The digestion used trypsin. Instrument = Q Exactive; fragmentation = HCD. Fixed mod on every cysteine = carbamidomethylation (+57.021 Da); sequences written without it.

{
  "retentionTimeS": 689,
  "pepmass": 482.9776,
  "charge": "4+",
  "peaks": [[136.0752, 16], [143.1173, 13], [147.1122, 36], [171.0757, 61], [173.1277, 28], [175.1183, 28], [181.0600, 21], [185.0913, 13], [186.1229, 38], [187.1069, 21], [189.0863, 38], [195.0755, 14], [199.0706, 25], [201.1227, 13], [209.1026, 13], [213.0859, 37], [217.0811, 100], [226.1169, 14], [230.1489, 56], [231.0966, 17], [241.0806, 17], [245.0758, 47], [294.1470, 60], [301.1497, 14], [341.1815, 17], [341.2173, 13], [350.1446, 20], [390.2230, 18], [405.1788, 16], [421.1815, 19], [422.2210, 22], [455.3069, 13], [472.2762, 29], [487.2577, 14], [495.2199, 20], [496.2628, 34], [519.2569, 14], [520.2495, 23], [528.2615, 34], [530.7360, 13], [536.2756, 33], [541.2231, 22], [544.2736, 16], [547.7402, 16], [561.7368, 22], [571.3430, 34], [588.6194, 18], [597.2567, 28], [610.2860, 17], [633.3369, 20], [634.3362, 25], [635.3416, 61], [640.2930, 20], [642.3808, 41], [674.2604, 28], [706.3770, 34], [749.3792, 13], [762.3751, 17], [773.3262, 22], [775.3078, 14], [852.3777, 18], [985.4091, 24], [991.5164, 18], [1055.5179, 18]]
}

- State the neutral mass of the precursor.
  1927.881 Da, where the mass equals 4 times (m/z − 1.00728).

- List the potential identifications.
  1. TDEEGKDVPDHAVLEM(ox)K	firm

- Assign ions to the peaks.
  m/z 147.1122: y1
m/z 294.1470: y2
m/z 536.2756: y4
m/z 635.3416: y5
m/z 706.3770: y6
m/z 422.2210: y7^2
m/z 1055.5179: y9
m/z 528.2615: y9^2
m/z 217.0811: b2
m/z 775.3078: b7
m/z 230.1489: y2-CH4SO
m/z 405.1788: y3-H2O
m/z 472.2762: y4-CH4SO
m/z 571.3430: y5-CH4SO
m/z 642.3808: y6-CH4SO
m/z 390.2230: y7-CH4SO^2
m/z 991.5164: y9-CH4SO
m/z 496.2628: y9-CH4SO^2
m/z 199.0706: b2-H2O
m/z 189.0863: a2
m/z 301.1497: GKD internal
m/z 350.1446: PDH internal
m/z 421.1815: PDHA internal
m/z 520.2495: PDHAV internal
m/z 633.3369: PDHAVL internal

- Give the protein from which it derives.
  Heterogeneous nuclear ribonucleoprotein U-like protein 1 (Hnrnpul1, Q8VDM6), residues 547 to 563.

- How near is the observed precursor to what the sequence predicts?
  The calculated value is m/z 482.9781, and the resulting error is -1.0 ppm.

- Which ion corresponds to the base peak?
  The ion b2 gives the peak at m/z 217.0811; it corresponds to the first 2 residues (TD), charge 1+.

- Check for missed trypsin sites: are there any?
  Missed after K6; count 1.